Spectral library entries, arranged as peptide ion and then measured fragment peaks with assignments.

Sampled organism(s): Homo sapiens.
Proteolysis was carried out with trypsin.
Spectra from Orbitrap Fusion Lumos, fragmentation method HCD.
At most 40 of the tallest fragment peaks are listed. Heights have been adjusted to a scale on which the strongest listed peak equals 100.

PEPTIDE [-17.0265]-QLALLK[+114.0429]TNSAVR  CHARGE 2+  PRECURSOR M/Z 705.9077
132.801;3
139.336;3
147.965;6
175.119;13 y1
178.205;10
178.225;19
199.181;4
274.189;5 y2
288.546;4
296.160;11 b3
345.224;6 y3
356.227;5 LK[+114.0429] internal
381.250;23 a4
384.560;5
409.245;36 b4
415.450;4
432.259;8 y4
445.245;10 y7^2+
469.315;4 LLK[+114.0429] internal
472.677;4
501.790;28 y8^2+
522.330;10 b5
546.298;15 y5
558.330;13 y9^2+
593.850;7 y10^2+
623.614;4
629.325;4
647.347;82 y6
648.883;19
677.400;6
871.468;5 y7-18
872.468;6 y7-17
889.336;2
889.485;100 y7
945.554;6
1002.567;53 y8
1036.496;5
Posterior probability: 0.99

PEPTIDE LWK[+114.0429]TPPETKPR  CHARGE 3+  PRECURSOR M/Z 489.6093
129.102;16
132.080;9
136.075;15
141.102;38
147.113;12
159.091;22 immonium W
170.060;12
175.119;7 y1
178.215;38
187.087;12
221.129;17
249.123;8
251.160;10 y4^2+
255.148;8 y2-17
272.174;73 y2
300.171;21 b2
344.193;17 K[+114.0429]T internal
364.210;21 y6^2+
400.269;11 y3
412.735;100 y7^2+
412.795;7
446.244;7
451.918;18
452.244;10
463.258;17 y8^2+
501.315;27 y4
517.315;7
530.276;7 WK[+114.0429]T internal
542.309;10 b3
551.354;8
553.299;7 PPETK internal
584.332;9 y9^2+
630.358;19 y5
643.349;11 b4
677.366;11 y10^2+
727.410;74 y6
730.446;17
824.463;96 y7
925.508;17 y8
1007.466;11
Posterior probability: 0.99